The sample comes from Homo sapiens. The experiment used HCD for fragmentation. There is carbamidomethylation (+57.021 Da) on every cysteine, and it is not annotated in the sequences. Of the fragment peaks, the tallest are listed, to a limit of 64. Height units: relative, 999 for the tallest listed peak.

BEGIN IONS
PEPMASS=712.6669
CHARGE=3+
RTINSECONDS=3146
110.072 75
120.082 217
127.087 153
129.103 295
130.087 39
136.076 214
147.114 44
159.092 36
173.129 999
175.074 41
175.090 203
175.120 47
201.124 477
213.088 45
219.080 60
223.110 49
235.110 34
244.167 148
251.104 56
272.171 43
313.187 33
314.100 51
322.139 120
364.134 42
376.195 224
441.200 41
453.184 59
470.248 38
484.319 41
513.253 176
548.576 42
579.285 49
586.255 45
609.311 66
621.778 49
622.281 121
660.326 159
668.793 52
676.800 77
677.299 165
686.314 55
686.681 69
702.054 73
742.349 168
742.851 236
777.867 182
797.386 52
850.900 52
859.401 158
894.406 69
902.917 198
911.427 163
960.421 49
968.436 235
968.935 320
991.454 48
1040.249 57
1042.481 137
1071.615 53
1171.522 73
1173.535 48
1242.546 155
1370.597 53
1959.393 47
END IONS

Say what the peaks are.
110.072: H immonium, 120.082: F immonium, 136.076: Y immonium, 173.129: a2, 175.120: y1, 201.124: b2, 219.080: int(MS), 223.110: int(SY-28), 235.110: int(YA), 251.104: int(SY), 313.187: int(ALQ), 322.139: int(SYA), 376.195: y3, 453.184: int(MSYA), 513.253: y4, 586.255: y9^2+, 621.778: y10^2+, 660.326: y5, 676.800: y11-18^2+, 677.299: y11-17^2+, 742.349: y12^2+, 742.851: y12^2+ M+1, 777.867: y13^2+, 797.386: y6, 859.401: y14^2+, 894.406: y7-17, 902.917: y15^2+, 911.427: y7, 968.436: y16^2+, 968.935: y16^2+ M+1, 1171.522: y9, 1242.546: y10, 1370.597: y11

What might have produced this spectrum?
#1 SIMSYALQAEMNHFHSNR (high)

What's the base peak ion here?
The ion at m/z 173.129 is a2, corresponding to the first 2 residues (SI), charge 1+, minus CO.

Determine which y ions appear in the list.
y1, y3, y4, y5, y6, y7, y9, y10, y11, y12, y13, y14, y15 and y16.

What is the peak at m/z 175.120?
m/z 175.120 = y1; the last residue (R), charge 1+.

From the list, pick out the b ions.
b2.